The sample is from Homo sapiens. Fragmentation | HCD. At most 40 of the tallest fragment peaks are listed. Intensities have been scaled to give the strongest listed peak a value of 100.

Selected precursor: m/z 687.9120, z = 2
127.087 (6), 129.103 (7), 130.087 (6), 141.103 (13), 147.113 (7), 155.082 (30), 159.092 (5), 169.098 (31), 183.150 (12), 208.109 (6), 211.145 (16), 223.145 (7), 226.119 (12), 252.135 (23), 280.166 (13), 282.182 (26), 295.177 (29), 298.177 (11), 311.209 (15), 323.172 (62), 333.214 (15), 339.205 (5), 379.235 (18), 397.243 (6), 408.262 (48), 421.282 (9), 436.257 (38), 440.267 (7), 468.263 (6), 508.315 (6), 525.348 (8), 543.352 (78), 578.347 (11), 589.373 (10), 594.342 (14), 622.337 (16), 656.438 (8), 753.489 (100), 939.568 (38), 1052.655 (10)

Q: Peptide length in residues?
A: A total of 13 residues.

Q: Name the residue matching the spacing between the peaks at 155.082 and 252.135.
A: For a gap of 97.053, the match is proline (P), with residue mass 97.053.

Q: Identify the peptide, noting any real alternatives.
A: PGPALWPLPLSVK, 0.99

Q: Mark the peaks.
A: 753.489 = y7, 543.352 = y5, 323.172 = b4, 408.262 = a5, 939.568 = y8, 436.257 = b5, 169.098 = internal PA, 155.082 = b2, 295.177 = a4, 282.182 = internal PAL, 252.135 = b3, 622.337 = b6, 211.145 = internal PL, 333.214 = y3, 594.342 = a6, 280.166 = internal PLS-H2O, 141.103 = internal PA-CO, 226.119 = internal GPA, 183.150 = internal PL-CO, 298.177 = internal PLS, 1052.655 = y9, 421.282 = internal PLPL, 656.438 = y6, 147.113 = y1, 129.103 = y1-H2O, 130.087 = y1-NH3, 397.243 = internal PLSV, 508.315 = internal PLPLS, 468.263 = internal PALW, 127.087 = a2, 339.205 = internal GPAL, 159.092 = immonium W

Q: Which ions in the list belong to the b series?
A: b2, b3, b4, b5 and b6.